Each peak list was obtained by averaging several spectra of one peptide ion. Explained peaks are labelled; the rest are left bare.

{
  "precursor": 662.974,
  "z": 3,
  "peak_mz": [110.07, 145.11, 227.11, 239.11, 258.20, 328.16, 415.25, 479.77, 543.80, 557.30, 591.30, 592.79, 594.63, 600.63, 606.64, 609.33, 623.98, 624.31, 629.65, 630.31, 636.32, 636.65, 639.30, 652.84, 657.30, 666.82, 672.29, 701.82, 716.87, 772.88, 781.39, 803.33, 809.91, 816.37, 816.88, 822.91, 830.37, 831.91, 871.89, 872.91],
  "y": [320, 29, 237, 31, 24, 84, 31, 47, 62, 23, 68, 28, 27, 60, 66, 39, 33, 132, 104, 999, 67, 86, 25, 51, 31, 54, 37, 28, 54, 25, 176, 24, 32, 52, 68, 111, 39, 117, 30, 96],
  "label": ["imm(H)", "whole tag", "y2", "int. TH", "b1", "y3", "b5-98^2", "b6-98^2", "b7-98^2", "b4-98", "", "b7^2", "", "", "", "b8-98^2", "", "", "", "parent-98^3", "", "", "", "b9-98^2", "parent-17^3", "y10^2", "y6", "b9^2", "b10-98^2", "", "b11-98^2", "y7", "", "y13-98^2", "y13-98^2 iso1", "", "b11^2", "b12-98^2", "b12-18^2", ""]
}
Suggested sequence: (+144.10)-LTES(+79.97)K(+144.10)EQMSQETHA 0.70; alternatively (+144.10)-LT(+79.97)ESK(+144.10)EQMSQETHA 0.30

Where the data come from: Organism: Mus musculus. MS/MS fragmentation: HCD.